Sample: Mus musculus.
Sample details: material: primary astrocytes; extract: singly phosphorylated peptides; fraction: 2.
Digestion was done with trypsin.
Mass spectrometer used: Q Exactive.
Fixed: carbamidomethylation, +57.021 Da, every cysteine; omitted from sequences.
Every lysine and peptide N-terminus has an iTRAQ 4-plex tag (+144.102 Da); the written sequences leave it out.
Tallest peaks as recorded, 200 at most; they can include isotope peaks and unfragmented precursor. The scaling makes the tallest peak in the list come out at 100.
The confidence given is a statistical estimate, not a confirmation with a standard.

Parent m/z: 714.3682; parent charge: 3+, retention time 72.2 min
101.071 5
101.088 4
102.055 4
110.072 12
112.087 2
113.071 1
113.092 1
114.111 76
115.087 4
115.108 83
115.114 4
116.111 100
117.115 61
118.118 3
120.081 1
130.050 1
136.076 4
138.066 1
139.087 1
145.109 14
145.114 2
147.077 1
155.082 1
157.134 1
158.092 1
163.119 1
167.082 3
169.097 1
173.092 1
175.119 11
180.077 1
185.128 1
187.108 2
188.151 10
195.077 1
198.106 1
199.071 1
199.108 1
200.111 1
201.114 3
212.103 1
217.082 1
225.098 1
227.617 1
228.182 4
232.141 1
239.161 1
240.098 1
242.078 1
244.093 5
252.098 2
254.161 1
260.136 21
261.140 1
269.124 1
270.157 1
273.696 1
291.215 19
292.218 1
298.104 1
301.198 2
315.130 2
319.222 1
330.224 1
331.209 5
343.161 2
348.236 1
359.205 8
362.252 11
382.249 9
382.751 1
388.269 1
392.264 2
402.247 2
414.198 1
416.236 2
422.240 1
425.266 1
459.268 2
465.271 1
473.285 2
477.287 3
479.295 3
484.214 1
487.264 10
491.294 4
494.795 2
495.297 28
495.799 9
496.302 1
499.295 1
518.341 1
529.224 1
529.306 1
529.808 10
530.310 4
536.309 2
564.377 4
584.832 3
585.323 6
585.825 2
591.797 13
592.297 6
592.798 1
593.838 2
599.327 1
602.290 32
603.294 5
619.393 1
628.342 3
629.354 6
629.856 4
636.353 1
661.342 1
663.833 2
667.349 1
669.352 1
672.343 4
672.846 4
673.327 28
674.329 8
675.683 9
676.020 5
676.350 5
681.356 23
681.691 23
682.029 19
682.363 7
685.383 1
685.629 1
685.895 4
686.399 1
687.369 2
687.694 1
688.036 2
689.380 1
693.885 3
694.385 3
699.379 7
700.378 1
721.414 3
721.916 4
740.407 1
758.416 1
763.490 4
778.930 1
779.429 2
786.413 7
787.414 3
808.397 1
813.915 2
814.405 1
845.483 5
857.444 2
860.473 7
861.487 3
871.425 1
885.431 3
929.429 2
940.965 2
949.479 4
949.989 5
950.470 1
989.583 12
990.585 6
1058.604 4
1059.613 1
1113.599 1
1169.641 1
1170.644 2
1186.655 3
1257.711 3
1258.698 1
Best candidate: DVQDAIAQS[Phospho]PEKEAK - very strong
Chemical formula: C80[13C]9H150N22[15N]3O33P
Precursor error: +2.3 ppm
Matched intensity: 67%
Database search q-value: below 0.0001
From protein: SAFB-like transcription modulator (Sltm, Q8CH25)
Residues: 281-295
Neutral mass: 2140.083 Da
Fragment assignments: 116.111 = tag reporter, 115.108 = tag reporter, 114.111 = tag reporter, 117.115 = tag reporter, 602.290 = b4, 673.327 = b5, 495.297 = y6 2+, 260.136 = b1, 291.215 = y1, 145.109 = intact tag, 989.583 = y6, 362.252 = y2, 529.808 = y7-H3PO4 2+, 487.264 = b3, 495.799 = y6 2+ isotope, 382.249 = y4 2+, 359.205 = b2, 674.329 = b5 isotope, 699.379 = int PEKEA, 786.413 = b6, 629.354 = y9-H3PO4 2+, 990.585 = y6 isotope, 603.294 = b4 isotope, 331.209 = a2, 101.071 = immonium Q, 244.093 = int QD, 491.294 = y3, 629.856 = y9-H3PO4 2+ isotope, 530.310 = y7-H3PO4 2+ isotope, 685.895 = y10-H3PO4 2+, 102.055 = immonium E, 721.916 = y11-H3PO4 2+ isotope, 763.490 = y4, 115.114 = tag reporter, 1058.604 = y7-H3PO4, 118.118 = tag reporter isotope, 721.414 = y11-H3PO4 2+, 1186.655 = y8-H3PO4, 787.414 = b6 isotope, 628.342 = int PEKE, 1257.711 = y9-H3PO4, 343.161 = int VQD, 402.247 = int EK, 315.130 = int QDA, 473.285 = y3-H2O, 459.268 = a3, 593.838 = y8-H3PO4 2+, 857.444 = b7, 779.429 = y12-H3PO4 2+ isotope, 157.134 = int AI-CO, 700.378 = int PEKEA isotope, 414.198 = int VQDA, 261.140 = b1 isotope, 778.930 = y12-H3PO4 2+, 382.751 = y4 2+ isotope, 758.416 = a6, 1059.613 = y7-H3PO4 isotope, 686.399 = y10-H3PO4 2+ isotope, 496.302 = y6 2+ 2nd isotope, 292.218 = y1 isotope, 185.128 = int AI, 232.141 = a1